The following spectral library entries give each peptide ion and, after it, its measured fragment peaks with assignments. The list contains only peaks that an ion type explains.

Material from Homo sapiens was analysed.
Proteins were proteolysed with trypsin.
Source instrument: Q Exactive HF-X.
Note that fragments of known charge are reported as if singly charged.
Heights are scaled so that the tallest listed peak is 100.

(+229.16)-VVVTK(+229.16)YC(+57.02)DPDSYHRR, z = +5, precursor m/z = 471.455
110.071 17 imm(H)
112.087 5 imm(R-NH3)
133.043 9 imm(C(cam))
136.076 54 imm(Y)
158.093 3 y1-NH3
175.119 23 y1
185.092 4 internal-DP-CO
213.087 6 internal-DP
230.171 69 intact tag
276.065 4 internal-C(+57.02)D
301.244 10 a1
329.240 35 b1
400.313 5 a2
428.308 64 b2
441.303 9 internal-TK(+229.16)-H2O
451.253 5 y3-NH3
456.726 3 y7-H2O++
459.314 5 internal-TK(+229.16)
527.377 13 b3
610.414 5 b4-H2O
628.422 3 b4
701.349 9 y5-NH3
718.376 53 y5
756.344 3 internal-PDSYHR
796.387 4 internal-K(+229.16)YC(+57.02)D
816.377 5 y6-NH3
833.402 10 y6
913.428 15 y7-NH3
930.456 100 y7
957.688 20 a5
967.673 7 b5-H2O
985.683 63 b5
1045.483 5 y8
1120.752 9 a6
1148.747 12 b6
1205.514 8 y9
1368.578 4 y10
1423.808 2 b8
1826.886 3 y12
Certainty: 99%

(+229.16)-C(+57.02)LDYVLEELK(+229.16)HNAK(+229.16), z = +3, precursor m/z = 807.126
102.055 7 imm(E)
110.072 36 imm(H)
136.076 18 imm(Y)
230.171 100 intact tag
362.207 11 a1
376.277 27 y1
390.202 21 b1
447.314 14 y2
475.293 3 a2
503.287 5 b2
544.330 3 y3-NH3
561.358 18 y3
618.314 36 b3
698.418 22 y4
781.378 17 b4
880.447 16 b5
993.534 3 b6
1055.676 10 y5
1122.570 6 b7
1168.762 10 y6
1251.615 7 b8
1297.805 8 y7
1364.698 4 b9
1426.848 5 y8
1539.933 7 y9
1639.004 3 y10
1693.969 3 a10
1721.964 9 b10
1859.021 3 b11
1917.093 5 y12
1973.065 4 b12
2419.377 72 p
Certainty: 99%

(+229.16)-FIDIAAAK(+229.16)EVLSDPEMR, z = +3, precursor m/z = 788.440
102.055 7 imm(E)
104.053 4 imm(M)
112.087 3 imm(R-NH3)
120.081 21 imm(F)
158.093 6 y1-NH3
175.120 28 y1
185.093 4 internal-DP-CO
199.108 4 internal-PE-CO
201.124 4 internal-LS
213.088 9 internal-DP
227.103 10 internal-PE
229.119 3 internal-ID
230.171 79 intact tag
256.167 4 internal-IAA
289.134 7 y2-NH3
306.160 45 y2
349.245 9 a1
377.240 19 b1
462.330 3 a2
490.324 6 b2
515.229 8 y4-NH3
532.257 100 y4
605.352 28 b3
718.437 6 b4
860.511 5 b6
931.549 3 b7
1288.807 5 b8
1417.850 12 b9
1516.921 7 b10
1630.004 4 b11
1758.971 3 y14
1832.064 25 b13
Certainty: 99%

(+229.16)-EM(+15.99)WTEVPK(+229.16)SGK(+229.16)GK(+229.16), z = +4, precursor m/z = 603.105
102.055 9 imm(E)
159.092 5 imm(W)
230.171 86 intact tag
331.219 16 a1
359.214 17 b1
376.277 22 y1
433.299 5 y2
442.251 6 b2-CH4SO
729.380 5 b4-CH4SO
847.578 4 y4
858.422 17 b5-CH4SO
922.421 5 b5
934.611 10 y5
1388.923 100 y7
1487.992 26 y8
1617.035 23 y9
1718.084 15 y10
1904.163 10 y11
1987.201 14 y12-CH4SO
2409.417 71 p
Certainty: 99%

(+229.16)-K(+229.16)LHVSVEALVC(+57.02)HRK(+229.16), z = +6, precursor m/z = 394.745
102.055 11 imm(E)
110.072 29 imm(H)
133.043 3 imm(C(cam))
159.113 17 internal-VS-CO
187.108 7 internal-VS
230.171 31 intact tag
266.693 4 y2++
294.219 5 b1++
298.097 5 internal-C(+57.02)H
300.157 2 internal-VEA
376.277 13 y1
417.934 6 b7+++
456.259 4 y5-NH3++
515.351 5 y2-NH3
556.833 4 y7++
587.429 3 b1
652.412 7 y3-NH3
661.915 8 b8++
669.437 16 y3
672.519 15 a2
700.514 19 b2
809.578 28 a3
812.441 13 y4-NH3
829.468 70 y4
837.573 100 b3
908.647 5 a4
928.537 68 y5
936.643 20 b4
1005.664 66 b5-H2O
1023.674 94 b5
1041.621 10 y6
1094.748 19 a6
1104.731 4 b6-H2O
1122.744 24 b6
1223.791 5 a7
1241.701 12 y8
1251.786 44 b7
Certainty: 99%